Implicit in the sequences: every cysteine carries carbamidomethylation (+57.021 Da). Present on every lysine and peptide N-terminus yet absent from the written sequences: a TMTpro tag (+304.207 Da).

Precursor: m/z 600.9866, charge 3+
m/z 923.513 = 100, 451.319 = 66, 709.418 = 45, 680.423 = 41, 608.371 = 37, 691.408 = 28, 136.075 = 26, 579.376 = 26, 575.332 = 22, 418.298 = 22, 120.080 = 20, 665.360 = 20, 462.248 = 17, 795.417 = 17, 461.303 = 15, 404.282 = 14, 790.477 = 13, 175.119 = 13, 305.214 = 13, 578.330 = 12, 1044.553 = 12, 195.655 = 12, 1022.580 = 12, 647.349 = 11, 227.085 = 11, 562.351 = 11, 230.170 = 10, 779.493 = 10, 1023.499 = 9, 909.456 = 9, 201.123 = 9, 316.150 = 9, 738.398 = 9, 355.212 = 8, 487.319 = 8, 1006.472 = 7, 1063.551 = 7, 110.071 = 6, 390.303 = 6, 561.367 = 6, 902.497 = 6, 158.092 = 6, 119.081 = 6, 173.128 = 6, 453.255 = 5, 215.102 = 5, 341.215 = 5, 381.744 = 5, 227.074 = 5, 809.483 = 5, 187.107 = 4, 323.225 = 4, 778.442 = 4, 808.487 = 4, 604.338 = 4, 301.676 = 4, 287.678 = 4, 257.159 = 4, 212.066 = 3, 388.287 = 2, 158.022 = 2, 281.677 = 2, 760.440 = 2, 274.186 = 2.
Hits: {"ICSLNNGYLGMVR": "very strong, 99%"}
Mods: only the fixed ones
Monoisotopic mass: 1799.9347 Da
Precursor mass error: +1.8 ppm
Matched intensity: 28%
Bonds covered: 11 of 12
Stretches of unproven order: G10-M11
Ions assigned:
* 136.075 = immonium Y
* 158.092 = y1-NH3
* 175.119 = y1
* 257.159 = y2-NH3
* 274.186 = y2
* 305.214 = whole tag
* 390.303 = a1
* 418.298 = b1
* 462.248 = y4
* 575.332 = y5
* 578.330 = b2
* 647.349 = b3-H2O
* 665.360 = b3
* 738.398 = y6
* 760.440 = b4-H2O
* 778.442 = b4
* 795.417 = y7
* 909.456 = y8
* 1006.472 = y9-NH3
* 1023.499 = y9
* 1063.551 = b7

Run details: The digest was prepared with trypsin. Instrument used: Orbitrap Exploris 480. Fragments with a clear isotope pattern were recalculated as singly charged ions.